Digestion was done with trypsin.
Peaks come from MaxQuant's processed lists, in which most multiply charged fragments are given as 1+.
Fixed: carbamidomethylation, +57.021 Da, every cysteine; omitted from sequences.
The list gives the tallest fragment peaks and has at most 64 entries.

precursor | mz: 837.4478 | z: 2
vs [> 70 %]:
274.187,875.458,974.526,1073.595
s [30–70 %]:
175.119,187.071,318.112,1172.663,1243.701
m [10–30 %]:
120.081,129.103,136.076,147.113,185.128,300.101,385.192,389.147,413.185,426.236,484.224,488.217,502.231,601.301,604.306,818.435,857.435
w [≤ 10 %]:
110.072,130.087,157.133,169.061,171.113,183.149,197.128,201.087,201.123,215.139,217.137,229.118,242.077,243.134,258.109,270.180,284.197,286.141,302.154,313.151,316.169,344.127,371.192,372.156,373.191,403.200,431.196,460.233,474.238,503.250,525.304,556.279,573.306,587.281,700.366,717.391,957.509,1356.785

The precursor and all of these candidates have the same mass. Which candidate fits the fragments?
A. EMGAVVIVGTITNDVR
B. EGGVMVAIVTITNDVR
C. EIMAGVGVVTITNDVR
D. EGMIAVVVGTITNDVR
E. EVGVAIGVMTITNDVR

Candidate D, EGMIAVVVGTITNDVR. Totals of matched b and y ions: 15 for A, 8 for B, 12 for C, 18 for D and 9 for E.

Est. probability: 0.99
Marked peaks:
157.13,int. IA-CO
169.06,b2-H2O
171.11,int. AV
175.12,y1
185.13,int. IA
187.07,b2
197.13,int. TI-H2O
215.14,int. TI
270.18,int. AVV
274.19,y2
284.20,int. IAV
300.10,b3-H2O
302.15,int. GMI
316.17,int. MIA
318.11,b3
373.19,int. GMIA
403.20,a4
413.19,b4-H2O
431.20,b4
474.24,a5
484.22,b5-H2O
502.23,b5
573.31,a6
587.28,y5-NH3
601.30,b6
604.31,y5
700.37,b7
717.39,y6
818.44,y7
875.46,y8
957.51,b10
974.53,y9
1073.60,y10
1172.66,y11
1243.70,y12
1356.79,y13